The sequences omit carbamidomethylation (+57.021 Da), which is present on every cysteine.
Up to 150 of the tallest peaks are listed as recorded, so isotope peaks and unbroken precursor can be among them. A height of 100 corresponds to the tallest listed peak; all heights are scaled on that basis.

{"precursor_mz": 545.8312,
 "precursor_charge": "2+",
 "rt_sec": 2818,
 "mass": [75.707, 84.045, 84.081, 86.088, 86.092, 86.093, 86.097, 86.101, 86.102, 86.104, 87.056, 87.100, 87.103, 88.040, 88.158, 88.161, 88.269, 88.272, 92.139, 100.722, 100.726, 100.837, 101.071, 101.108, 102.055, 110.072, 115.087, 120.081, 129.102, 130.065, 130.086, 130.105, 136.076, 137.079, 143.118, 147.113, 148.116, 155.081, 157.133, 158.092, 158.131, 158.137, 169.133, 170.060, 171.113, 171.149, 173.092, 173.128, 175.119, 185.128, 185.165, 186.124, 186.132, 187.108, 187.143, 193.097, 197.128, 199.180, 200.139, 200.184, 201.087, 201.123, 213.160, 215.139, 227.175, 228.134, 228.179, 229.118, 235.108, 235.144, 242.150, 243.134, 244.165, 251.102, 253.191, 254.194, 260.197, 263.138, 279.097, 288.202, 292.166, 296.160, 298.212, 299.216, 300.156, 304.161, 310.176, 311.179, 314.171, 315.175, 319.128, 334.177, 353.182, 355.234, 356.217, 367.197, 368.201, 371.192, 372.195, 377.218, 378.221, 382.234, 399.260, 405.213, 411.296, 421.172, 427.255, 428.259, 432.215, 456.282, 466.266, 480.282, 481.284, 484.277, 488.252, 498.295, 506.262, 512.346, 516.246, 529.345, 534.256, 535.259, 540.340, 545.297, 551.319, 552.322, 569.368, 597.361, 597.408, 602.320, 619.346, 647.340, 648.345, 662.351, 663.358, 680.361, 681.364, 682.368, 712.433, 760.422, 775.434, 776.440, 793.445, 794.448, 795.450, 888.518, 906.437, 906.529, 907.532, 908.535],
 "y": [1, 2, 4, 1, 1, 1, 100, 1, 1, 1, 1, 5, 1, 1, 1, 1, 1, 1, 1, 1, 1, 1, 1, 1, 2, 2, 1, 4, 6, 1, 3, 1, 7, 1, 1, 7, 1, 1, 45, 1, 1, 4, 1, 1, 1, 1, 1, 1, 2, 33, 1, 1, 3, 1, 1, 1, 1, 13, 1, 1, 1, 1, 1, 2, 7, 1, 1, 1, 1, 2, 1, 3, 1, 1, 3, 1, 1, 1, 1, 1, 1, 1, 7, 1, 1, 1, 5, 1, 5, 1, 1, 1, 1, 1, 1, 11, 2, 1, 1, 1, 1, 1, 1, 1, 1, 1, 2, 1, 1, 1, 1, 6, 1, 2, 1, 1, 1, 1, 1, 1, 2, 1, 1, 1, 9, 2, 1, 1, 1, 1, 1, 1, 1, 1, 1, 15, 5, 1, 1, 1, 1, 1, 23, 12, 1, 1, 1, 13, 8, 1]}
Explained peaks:
86.10,imm(L/I)
157.13,a2
185.13,b2
793.45,y7
680.36,y6
199.18,int LI-28
906.53,y8
794.45,y7 iso1
367.20,y3
551.32,y5
907.53,y8 iso1
147.11,y1
227.18,int LI
298.21,b3
136.08,imm(Y)
129.10,y1-18
480.28,y4
681.36,y6 iso1
314.17,int LEA
310.18,y2
84.08,imm(K-17)
158.14,a2 iso1
186.13,b2 iso1
130.09,y1-17
243.13,int LE
427.26,int ILEA
552.32,y5 iso1
368.20,y3 iso1
215.14,int LE-28
102.06,imm(E)
84.05,imm(E-18)
662.35,y6-18
371.19,int EALG
356.22,int ILE
200.18,int LI-28 iso1
795.45,y7 iso2
242.15,int ALG
908.54,y8 iso2
201.09,int EA
299.22,b3 iso1
143.12,int LG-28
481.28,y4 iso1
315.18,int LEA iso1
296.16,int LEA-18
682.37,y6 iso2
171.11,int LG
228.18,int LI iso1
663.36,y6-18 iso1
292.17,y2-18
334.18,int LGY
428.26,int ILEA iso1
137.08,imm(Y) iso1
311.18,y2 iso1
411.30,b4
512.35,a5
775.43,y7-18
888.52,y8-18
148.12,y1 iso1
540.34,b5
405.21,int ALGY
130.11,y1-18 iso1
173.09,int EA-28
101.11,imm(K)
372.20,int EALG iso1
776.44,y7-18 iso1
Likeliest peptide: ALILEALGYK (confidence 0.99)
Elemental formula: C52H87N11O14
Mass error: +4.1 ppm
Backbone bonds with an ion: 8 of 9
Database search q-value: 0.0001
Protein match: SAM dependent methyltransferase (Cthe_3162, A3DK78)
Location: 326-335
Protein's organism: Acetivibrio thermocellus

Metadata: Sample conditions: organism: SEM1b microbial consortium (Ruminiclostridium thermocellum, Coprothermobacter proteolyticus, Methanothermobacter thermautotrophicus and others); material: cells from culture; medium: spruce cellulose medium; time: 23 h. Proteins were digested with trypsin. The peptide ions were fragmented by HCD; the mass spectrometer was Q Exactive.